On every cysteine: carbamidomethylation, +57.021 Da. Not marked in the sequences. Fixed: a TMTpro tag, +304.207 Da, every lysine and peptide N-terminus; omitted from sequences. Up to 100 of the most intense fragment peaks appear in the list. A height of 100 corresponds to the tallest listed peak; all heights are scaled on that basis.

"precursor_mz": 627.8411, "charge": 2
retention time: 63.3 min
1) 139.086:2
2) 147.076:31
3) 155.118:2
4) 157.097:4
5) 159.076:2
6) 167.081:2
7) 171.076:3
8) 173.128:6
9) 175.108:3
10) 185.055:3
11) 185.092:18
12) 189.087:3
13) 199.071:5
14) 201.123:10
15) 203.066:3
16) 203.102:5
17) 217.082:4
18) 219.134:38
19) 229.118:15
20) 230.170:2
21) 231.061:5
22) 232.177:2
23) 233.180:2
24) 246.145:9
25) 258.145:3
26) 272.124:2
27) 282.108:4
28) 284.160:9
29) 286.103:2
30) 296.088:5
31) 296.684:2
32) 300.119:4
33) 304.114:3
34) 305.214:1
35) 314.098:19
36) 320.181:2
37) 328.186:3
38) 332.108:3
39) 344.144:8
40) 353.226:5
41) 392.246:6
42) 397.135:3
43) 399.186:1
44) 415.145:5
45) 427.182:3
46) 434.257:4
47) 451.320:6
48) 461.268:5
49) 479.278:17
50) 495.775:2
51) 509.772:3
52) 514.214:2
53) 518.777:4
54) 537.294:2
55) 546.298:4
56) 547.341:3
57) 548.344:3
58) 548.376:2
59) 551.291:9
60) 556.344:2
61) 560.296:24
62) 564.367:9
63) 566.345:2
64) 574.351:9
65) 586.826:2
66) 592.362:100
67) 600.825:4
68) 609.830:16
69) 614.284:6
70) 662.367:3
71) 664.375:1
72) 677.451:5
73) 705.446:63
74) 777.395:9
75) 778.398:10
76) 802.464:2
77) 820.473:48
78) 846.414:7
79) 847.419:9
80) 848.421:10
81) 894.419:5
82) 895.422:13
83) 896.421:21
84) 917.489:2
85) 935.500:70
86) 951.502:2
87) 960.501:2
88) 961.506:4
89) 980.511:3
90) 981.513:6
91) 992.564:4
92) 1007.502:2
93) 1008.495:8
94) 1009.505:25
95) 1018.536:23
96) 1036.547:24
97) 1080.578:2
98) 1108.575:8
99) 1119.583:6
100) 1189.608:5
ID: SSLLDDTTV (99%)
Mods: only the fixed ones
Formula: C47[13C]7H92N10[15N]2O21
Theoretical neutral mass: 1253.6676 Da
Backbone bonds with an ion: 7 of 8
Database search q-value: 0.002
Source protein: TBC domain-containing protein kinase-like protein (Tbck, Q8BM85)
Residues: 373-381
Species: Mus musculus
Specificity: one end was not made by the enzyme
Stretches of unproven order: T8-V9
Labelled peaks:
592.362,b3
935.500,b6
705.446,b4
820.473,b5
219.134,y2
1036.547,b7
1018.536,b7-H2O
314.098,internal DDT-H2O
185.092,internal TT-H2O
479.278,b2
229.118,internal LD
201.123,y2-H2O
564.367,a3
574.351,b3-H2O
344.144,internal LDD
392.246,b1
1119.583,b8-H2O
231.061,internal DD
199.071,internal DT-H2O
677.451,a4
203.102,internal TT
461.268,b2-H2O
217.082,internal DT
175.108,internal TT-CO
189.087,internal DT-CO
332.108,internal DDT
203.066,internal DD-CO
917.489,b6-H2O
320.181,y3
802.464,b5-H2O
305.214,cleaved tag

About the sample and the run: The material is from Mus musculus. The sample: extract: streptavidin-enriched biotinylated proteins; fraction: fraction 1. Digest: trypsin. Which fragmentation method? HCD.